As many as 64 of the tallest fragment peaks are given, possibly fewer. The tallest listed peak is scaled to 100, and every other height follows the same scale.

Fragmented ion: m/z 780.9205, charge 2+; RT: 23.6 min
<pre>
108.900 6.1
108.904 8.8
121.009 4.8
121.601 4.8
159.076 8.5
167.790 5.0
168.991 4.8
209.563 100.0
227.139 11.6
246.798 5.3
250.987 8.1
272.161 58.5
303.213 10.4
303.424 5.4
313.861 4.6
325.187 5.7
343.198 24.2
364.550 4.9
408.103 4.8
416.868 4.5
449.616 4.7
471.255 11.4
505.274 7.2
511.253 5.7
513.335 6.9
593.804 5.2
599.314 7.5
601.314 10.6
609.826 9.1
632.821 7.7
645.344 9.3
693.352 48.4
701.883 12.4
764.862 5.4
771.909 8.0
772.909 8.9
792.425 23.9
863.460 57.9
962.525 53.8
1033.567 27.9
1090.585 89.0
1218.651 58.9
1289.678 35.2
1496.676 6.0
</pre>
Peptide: SALAQGAVAVSTSDRK (0.99)
PTMs: none; Elemental formula: C64H113N21O24; Cleavages seen: 11 of 15; Protein's organism: Cupriavidus necator; Measured neutral mass: 1559.826 Da; Residues whose order the peaks leave open: S1-A2, S11-T12, S13-D14, R15-K16
Assigned peaks: y2 = 303.213, y4 = 505.274, y6 = 693.352, y7 = 792.425, y8 = 863.460, y9 = 962.525, y10 = 1033.567, y11 = 1090.585, y12 = 1218.651, y12(2+) = 609.826, y13 = 1289.678, y13(2+) = 645.344, y14(2+) = 701.883, b2 = 159.076, b3 = 272.161, b4 = 343.198, b5 = 471.255, b7 = 599.314, y12-NH3(2+) = 601.314, b4-H2O = 325.187, b6-NH3 = 511.253, prec-H2O(2+) = 771.909

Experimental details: Sample from Cupriavidus necator H16. For digestion, trypsin was used. Spectra from Q Exactive HF, fragmentation method HCD.